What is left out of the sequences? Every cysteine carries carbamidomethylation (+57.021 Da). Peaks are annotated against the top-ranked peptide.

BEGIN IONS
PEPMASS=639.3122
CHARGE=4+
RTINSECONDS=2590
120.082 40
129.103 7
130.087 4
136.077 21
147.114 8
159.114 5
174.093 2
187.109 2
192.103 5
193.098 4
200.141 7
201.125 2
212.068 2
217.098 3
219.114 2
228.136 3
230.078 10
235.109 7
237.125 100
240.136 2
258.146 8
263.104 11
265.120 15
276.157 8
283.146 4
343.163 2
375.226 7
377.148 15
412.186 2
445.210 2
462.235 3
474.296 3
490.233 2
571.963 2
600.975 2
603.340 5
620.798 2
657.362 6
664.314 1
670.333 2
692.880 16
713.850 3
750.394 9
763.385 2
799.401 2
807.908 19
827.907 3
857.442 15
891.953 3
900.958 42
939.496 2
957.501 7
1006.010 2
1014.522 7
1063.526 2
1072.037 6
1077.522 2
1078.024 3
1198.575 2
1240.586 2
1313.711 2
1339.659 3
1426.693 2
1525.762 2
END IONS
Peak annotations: 147.114 = y1 +K | 276.157 = y2 +E | 375.226 = y3 +V | 474.296 = y4 +V | 603.340 = y5 +E | 1313.711 = y11 | 657.362 = y11++ | 692.880 = y12++ +A | 750.394 = y13++ +D | 807.908 = y14++ +D | 857.442 = y15++ +V | 571.963 = y15+++ | 900.958 = y16++ +S | 600.975 = y16+++ | 957.501 = y17++ +L | 1014.522 = y18++ +N | 1072.037 = y19++ +D | 265.120 = b2 +TY | 412.186 = b3 +F | 129.103 = y1-H2O | 130.087 = y1-NH3 | 258.146 = y2-H2O | 799.401 = y14-NH3++ | 891.953 = y16-H2O++ | 1006.010 = y18-NH3++ | 1063.526 = y19-NH3++ | 237.125 = a2 | 159.114 = SV-CO internal | 187.109 = SV internal | 200.141 = NL-CO internal | 201.125 = LS internal | 228.136 = NL internal | 230.078 = DN internal | 235.109 = FD-CO internal | 263.104 = FD internal | 343.163 = DNL internal | 377.148 = FDN internal | 490.233 = FDNL internal | 120.082 = Imm-F | 136.077 = Imm-Y
Best match: TYFDNLSVDDAPKRDVDEVVEK [99%]
Mods: none | Precursor mass error: -1.5 ppm | Protein's organism: Trichoplusia ni | Observed mass: 2553.220 Da | Stretches of unproven order: T1-Y2, P12-D17

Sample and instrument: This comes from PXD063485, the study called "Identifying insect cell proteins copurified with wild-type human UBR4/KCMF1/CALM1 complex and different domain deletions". The material is from Trichoplusia ni. Experimental condition: strain: High Five cells; material: purified recombinant human UBR4/KCMF1/CALM1 complex with copurified insect proteins; extract: HisTrap affinity and size-exclusion purification. Protease for the digest: trypsin. Measured on Orbitrap Exploris 480 (HCD).